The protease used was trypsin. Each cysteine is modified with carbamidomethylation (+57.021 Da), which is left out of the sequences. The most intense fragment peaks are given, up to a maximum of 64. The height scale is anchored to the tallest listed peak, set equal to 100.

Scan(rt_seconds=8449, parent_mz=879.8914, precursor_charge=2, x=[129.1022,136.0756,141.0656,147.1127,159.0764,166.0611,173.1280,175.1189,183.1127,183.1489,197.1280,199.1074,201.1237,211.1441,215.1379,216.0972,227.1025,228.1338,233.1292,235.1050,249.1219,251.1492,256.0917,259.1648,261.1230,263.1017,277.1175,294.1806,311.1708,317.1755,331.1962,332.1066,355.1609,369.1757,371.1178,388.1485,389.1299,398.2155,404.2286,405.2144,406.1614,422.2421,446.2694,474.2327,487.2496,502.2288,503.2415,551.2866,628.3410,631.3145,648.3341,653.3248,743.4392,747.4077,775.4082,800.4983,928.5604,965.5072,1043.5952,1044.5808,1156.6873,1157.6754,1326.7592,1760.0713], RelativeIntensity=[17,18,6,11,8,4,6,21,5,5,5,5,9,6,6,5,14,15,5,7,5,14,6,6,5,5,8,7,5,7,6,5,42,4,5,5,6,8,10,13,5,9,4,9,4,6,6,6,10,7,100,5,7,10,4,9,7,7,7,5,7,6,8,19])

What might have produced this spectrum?
GTDDFEEFAVPEQFK
Estimated confidence: 90%

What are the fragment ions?
y1-H2O at 129.1022, b2-H2O at 141.0656, y1 at 147.1127, b2 at 159.0764, b3-H2O at 256.0917, y2 at 294.1806, int TDD at 332.1066, int PEQ at 355.1609, b4-H2O at 371.1178, int FEE-H2O at 388.1485, b4 at 389.1299, y3-H2O at 404.2286, y3-NH3 at 405.2144, int FEE at 406.1614, y3 at 422.2421, int PEQF at 502.2288, y4 at 551.2866, y5-NH3 at 631.3145, y5 at 648.3341, y6 at 747.4077, y8 at 965.5072

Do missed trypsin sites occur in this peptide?
No missed cleavages.

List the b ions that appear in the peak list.
b2 and b4.

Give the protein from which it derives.
Adenylyl cyclase-associated protein (G4LVI8), residues 448 to 462.

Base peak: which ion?
m/z 648.3341 = y5; the last 5 residues (PEQFK), charge 1+.